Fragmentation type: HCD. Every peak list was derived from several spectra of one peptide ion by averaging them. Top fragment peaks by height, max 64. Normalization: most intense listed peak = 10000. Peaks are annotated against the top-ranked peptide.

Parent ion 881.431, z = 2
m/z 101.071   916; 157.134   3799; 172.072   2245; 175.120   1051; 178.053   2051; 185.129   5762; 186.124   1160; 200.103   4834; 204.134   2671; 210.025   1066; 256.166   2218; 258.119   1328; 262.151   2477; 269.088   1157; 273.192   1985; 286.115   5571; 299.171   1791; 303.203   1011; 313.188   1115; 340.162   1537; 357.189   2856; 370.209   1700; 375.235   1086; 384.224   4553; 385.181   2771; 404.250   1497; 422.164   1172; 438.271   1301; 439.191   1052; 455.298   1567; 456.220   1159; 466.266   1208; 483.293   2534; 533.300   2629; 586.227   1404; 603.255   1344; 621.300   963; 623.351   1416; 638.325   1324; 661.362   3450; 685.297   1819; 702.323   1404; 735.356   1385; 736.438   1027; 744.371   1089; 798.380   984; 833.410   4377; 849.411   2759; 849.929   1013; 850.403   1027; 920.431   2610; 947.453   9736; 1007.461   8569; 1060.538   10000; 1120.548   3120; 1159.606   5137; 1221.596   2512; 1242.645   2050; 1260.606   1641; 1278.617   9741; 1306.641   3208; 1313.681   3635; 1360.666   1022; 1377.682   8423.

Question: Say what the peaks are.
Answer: 101.071 imm(Q); 172.072 b2; 175.120 y1; 258.119 a3; 262.151 y2; 269.088 b3-NH3; 286.115 b3; 357.189 a4; 375.235 y3; 384.224 internal VING; 385.181 b4; 439.191 b5-NH3; 456.220 b5; 533.300 y5; 586.227 b6-NH3; 603.255 b6; 638.325 b7-CH4SO; 661.362 y6; 685.297 b7-NH3; 702.323 b7; 798.380 b8-NH3; 833.410 y8; 947.453 y9; 1060.538 y10; 1159.606 y11; 1242.645 y12-CH4SO; 1306.641 y12; 1313.681 y13-CH4SO; 1377.682 y13

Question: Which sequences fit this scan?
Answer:
* GNNVAM[Oxidation]VINGDQGTISR (99%)

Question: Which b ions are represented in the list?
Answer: b2, b3, b4, b5, b6 and b7.

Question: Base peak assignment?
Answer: The peak at m/z 1060.538 is y10: the last 10 residues (INGDQGTISR), charge 1+.

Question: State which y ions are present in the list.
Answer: y1, y2, y3, y5, y6, y8, y9, y10, y11, y12 and y13.

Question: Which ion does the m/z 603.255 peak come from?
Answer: The peak at m/z 603.255 is the ion b6, which here means the first 6 residues (GNNVAM), charge 1+.